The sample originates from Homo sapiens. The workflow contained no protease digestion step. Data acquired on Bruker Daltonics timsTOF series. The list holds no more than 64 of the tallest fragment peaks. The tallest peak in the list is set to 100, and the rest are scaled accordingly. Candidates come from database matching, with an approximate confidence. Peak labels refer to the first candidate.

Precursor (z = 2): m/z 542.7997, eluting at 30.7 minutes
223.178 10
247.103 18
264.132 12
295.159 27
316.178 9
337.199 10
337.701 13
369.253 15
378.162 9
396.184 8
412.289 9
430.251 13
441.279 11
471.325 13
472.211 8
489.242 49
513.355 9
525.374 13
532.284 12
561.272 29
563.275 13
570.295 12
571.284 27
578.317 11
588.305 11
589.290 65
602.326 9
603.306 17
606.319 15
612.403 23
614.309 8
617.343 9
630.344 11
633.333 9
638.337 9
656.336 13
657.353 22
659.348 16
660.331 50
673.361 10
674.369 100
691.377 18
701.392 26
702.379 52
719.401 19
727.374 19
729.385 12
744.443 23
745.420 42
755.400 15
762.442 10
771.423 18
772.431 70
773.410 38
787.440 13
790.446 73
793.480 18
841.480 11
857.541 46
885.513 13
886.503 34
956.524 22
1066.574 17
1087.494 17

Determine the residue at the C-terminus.
Y (tyrosine).

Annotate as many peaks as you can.
295.159 y2 +LY; 793.480 y7; 956.524 y8 +Y; 606.319 b5; 719.401 b6 +L; 790.446 b7 +A; 489.242 b4-H2O; 588.305 b5-H2O; 589.290 b5-NH3; 701.392 b6-H2O; 702.379 b6-NH3; 772.431 b7-H2O; 773.410 b7-NH3; 885.513 b8-H2O; 886.503 b8-NH3; 264.132 a2; 578.317 a5; 762.442 a7; 412.289 int. KVLA

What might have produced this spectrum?
QYSKVLALY - almost certain

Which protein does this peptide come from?
Transforming growth factor beta-1 proprotein (TGFB1, P01137), residues 335 to 343.

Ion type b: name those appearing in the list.
b5, b6 and b7.

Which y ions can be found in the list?
y2, y7 and y8.

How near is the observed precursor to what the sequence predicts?
Computed m/z 542.8055, giving -10.7 ppm error.